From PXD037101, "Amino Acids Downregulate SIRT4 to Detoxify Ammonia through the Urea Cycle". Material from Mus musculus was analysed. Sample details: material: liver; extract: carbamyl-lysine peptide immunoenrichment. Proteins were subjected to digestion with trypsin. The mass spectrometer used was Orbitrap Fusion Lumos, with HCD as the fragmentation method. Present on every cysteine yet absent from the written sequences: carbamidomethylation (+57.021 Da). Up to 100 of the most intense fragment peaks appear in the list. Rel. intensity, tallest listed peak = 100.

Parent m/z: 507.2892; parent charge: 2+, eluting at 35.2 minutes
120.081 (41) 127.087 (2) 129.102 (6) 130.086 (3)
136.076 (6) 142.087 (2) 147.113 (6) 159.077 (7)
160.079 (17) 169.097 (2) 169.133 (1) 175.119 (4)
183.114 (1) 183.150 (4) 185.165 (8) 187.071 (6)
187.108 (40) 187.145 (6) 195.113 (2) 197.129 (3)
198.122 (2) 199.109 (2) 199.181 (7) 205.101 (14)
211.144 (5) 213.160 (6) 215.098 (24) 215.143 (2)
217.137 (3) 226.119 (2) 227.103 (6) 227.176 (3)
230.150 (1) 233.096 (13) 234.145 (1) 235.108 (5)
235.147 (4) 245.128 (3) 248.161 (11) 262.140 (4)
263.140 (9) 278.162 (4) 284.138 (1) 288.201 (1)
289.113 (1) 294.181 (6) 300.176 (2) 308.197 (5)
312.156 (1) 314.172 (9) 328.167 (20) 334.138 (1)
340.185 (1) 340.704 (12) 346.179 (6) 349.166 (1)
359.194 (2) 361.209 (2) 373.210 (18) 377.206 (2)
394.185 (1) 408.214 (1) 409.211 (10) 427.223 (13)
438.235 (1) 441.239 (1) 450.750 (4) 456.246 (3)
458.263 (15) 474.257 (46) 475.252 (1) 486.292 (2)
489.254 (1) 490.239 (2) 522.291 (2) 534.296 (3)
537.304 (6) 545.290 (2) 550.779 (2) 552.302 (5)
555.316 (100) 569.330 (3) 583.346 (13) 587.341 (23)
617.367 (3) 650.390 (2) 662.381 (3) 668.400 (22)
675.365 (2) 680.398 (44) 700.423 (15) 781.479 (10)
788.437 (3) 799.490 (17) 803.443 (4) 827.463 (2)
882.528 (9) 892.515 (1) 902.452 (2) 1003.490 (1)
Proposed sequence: MTILPPVDK
Match probability: 99%
PTMs: none
Elemental formula: C46H80N10O13S
Calculated mass: 1012.5627 Da
Backbone bonds with an ion: 8 of 8
Source protein: Alanine aminotransferase 2 (Gpt2, Q8BGT5)
Measured neutral mass: 1012.564 Da
Order not fixed by the main ion series: none
Identified fragments: y5 = 555.316 | y6 = 668.400 | b3-H2O = 328.167 | y4 = 458.263 | a2 = 205.101 | b2 = 233.096 | internal PPVD = 409.211 | y7 = 781.479 | y8 = 882.528 | y1 = 147.113 | y5-H2O = 537.304 | y1-H2O = 129.102 | internal PPV = 294.181 | b3 = 346.179 | internal LPP = 308.197 | y2 = 262.140 | y5++ = 278.162 | y1-NH3 = 130.086 | y6-H2O = 650.390 | y3 = 361.209 | internal PVD = 312.156 | y4-NH3 = 441.239